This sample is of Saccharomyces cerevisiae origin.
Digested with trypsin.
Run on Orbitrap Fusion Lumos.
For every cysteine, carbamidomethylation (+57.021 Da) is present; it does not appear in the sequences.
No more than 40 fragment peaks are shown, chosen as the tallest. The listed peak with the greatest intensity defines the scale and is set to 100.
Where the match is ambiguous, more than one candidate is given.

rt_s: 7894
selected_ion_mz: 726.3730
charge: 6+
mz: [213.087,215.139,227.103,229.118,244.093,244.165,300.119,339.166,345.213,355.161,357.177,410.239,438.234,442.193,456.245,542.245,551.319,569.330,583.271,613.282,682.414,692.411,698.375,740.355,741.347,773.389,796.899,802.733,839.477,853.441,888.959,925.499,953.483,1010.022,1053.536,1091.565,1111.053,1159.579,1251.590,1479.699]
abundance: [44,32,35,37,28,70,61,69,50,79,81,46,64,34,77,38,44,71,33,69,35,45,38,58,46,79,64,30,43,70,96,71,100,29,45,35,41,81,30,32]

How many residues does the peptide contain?
39 amino acid residues.

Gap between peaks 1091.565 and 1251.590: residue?
Gap 160.025: cysteine (C) with carbamidomethylation, residue mass 160.031.

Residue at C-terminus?
Lysine, symbol K.

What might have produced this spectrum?
ELNVIIDQLAVSPEQIDASPDSLEALIDLCHDFPHLTPK (confident)

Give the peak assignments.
{"int(PD)": 213.09, "a2": 215.14, "int(PE)": 227.10, "int(ID)": 229.12, "int(DQ)": 244.09, "y2": 244.17, "int(SPD)": 300.12, "b3-H2O": 339.17, "y3": 345.21, "int(PEQ)": 355.16, "b3": 357.18, "b4-H2O": 438.23, "int(SPEQ)": 442.19, "b4": 456.25, "int(PDSLE)": 542.25, "b5-H2O": 551.32, "b5": 569.33, "int(PEQID)": 583.27, "int(PDSLEA)": 613.28, "b6": 682.41, "y6": 692.41, "y12^2": 740.36, "y20^3": 773.39, "y13^2": 796.90, "y7": 839.48, "y14^2": 853.44, "y15^2": 888.96, "b8": 925.50, "y16^2": 953.48, "y17^2": 1010.02, "y18^2": 1053.54, "y9": 1091.57, "y19^2": 1111.05, "y20^2": 1159.58, "y10": 1251.59, "y12": 1479.70}

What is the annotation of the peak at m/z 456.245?
The peak at m/z 456.245 is assigned to b4, which represents the first 4 residues (ELNV), charge 1+.